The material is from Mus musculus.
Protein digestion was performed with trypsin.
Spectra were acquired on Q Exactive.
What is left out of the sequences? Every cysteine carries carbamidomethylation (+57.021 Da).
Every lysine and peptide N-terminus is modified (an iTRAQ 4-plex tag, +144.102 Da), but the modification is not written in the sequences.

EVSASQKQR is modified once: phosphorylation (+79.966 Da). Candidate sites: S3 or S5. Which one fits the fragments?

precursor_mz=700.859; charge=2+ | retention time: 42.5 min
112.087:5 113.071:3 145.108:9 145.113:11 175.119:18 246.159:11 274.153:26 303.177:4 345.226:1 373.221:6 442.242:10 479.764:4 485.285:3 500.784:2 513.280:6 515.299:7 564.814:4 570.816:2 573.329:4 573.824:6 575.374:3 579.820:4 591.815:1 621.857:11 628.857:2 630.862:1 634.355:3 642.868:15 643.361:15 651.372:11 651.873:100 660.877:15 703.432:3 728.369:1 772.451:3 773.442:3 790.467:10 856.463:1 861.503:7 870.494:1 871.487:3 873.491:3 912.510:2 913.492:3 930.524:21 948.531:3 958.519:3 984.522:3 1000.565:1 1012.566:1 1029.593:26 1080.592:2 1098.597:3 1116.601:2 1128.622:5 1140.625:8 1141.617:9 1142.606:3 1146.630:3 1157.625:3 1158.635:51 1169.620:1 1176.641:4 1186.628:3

Site: S3. Peptide: EVS(ph)ASQKQR. Judged by y5 at 790.467 and y6 at 861.503, the fit is to S3 and not to S5.

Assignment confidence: secure, 99%
Ions assigned:
immonium R-NH3: 112.087
whole tag: 145.108
y1: 175.119
a1: 246.159
b1: 274.153
y2: 303.177
a2: 345.226
b2: 373.221
b3-H3PO4: 442.242
b7-H3PO4++: 500.784
b4-H3PO4: 513.280
y8-H3PO4++: 515.299
b8-H3PO4++: 564.814
y3: 575.374
prec-H3PO4++: 651.873
y4: 703.432
b6-H3PO4: 728.369
y5-H2O: 772.451
y5-NH3: 773.442
y5: 790.467
y6: 861.503
y7-H3PO4: 930.524
b7-H3PO4: 1000.565
y8-H3PO4: 1029.593
b8-H3PO4: 1128.622